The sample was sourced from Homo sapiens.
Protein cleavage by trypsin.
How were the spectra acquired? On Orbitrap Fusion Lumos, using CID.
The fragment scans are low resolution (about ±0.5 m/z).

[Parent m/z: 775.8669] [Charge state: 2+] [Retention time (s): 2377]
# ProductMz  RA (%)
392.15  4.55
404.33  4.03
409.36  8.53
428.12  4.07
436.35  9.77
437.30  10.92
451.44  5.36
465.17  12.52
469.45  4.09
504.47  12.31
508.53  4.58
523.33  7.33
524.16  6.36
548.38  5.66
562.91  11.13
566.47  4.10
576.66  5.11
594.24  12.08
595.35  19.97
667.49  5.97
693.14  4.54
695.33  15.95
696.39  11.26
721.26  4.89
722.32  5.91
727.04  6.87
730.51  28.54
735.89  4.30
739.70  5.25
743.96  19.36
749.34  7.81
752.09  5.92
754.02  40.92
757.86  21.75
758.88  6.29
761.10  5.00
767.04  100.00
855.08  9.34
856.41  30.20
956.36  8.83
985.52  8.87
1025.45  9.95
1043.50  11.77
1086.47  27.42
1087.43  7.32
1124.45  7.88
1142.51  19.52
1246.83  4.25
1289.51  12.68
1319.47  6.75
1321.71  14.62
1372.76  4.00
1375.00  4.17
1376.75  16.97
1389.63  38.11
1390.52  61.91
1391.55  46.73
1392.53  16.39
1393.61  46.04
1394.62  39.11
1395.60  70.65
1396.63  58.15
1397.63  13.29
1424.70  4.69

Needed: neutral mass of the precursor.
1549.719 Da, obtained as 2 × (m/z − 1.00728).

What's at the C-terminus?
Arginine (R).

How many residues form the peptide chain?
The peptide has 10 residues.

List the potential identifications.
[TMTpro]-C[Carbamidomethyl]TEC[Carbamidomethyl]TSVFSR [99%]

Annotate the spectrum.
767.04 is precursor-18^2+ | 856.41 is y7 | 1086.47 is y9 | 595.35 is y5 | 1142.51 is b7 | 1376.75 is b9 | 695.33 is b3 | 1289.51 is b8 | 465.17 is b1 | 1043.50 is b6 | 696.39 is y6 | 437.30 is a1 | 1025.45 is b6-18 | 985.52 is y8 | 956.36 is b5 | 409.36 is y3 | 1124.45 is b7-18 | 1087.43 is y9 isotope | 548.38 is b2-18 | 392.15 is y3-17

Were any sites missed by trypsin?
It has none.

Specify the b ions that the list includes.
b1, b3, b5, b6, b7, b8 and b9.